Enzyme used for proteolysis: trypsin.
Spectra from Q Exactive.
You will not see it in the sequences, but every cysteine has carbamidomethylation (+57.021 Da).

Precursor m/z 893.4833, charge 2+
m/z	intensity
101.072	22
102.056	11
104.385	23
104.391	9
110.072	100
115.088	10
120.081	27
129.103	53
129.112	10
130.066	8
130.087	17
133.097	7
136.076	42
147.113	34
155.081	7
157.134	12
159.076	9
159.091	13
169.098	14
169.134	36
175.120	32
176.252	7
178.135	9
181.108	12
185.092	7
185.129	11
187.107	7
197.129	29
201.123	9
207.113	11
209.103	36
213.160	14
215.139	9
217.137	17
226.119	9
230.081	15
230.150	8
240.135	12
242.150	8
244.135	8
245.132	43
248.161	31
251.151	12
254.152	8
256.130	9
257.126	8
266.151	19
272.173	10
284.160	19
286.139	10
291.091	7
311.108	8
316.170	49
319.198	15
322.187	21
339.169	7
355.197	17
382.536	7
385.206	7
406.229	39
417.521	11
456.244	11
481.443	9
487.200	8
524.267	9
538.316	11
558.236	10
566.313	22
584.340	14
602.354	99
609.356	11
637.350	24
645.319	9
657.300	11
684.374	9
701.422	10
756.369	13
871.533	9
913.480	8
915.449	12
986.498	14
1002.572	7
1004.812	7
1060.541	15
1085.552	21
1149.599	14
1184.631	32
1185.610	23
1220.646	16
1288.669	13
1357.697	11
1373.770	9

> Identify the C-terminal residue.
The residue is lysine (K).

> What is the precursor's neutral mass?
1784.952 Da; that is (m/z − 1.00728) times 2.

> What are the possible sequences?
LMALHAYDAVVPVSATK
Est. probability: 99%

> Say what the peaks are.
110.072: immonium H
129.103: y1-H2O
130.087: y1-NH3
136.076: immonium Y
147.113: y1
157.134: int. AL-CO
159.076: int. SA
169.098: int. VS-H2O
169.134: int. VP-CO
181.108: int. HA-CO
185.129: int. AL
187.107: int. VS
197.129: int. VP
209.103: int. HA
217.137: a2
230.150: y2-H2O
245.132: b2
248.161: y2
251.151: int. LH
266.151: int. PVS-H2O
284.160: int. PVS
286.139: int. DAV
316.170: b3
319.198: y3
322.187: int. ALH
355.197: int. PVSA
385.206: int. DAVV
406.229: y4
456.244: int. PVSAT
538.316: a5
566.313: b5
584.340: y6-H2O
602.354: y6
609.356: a6
637.350: b6
701.422: y7
871.533: y9
915.449: b8
1085.552: b10
1184.631: b11
1220.646: y12
1357.697: y13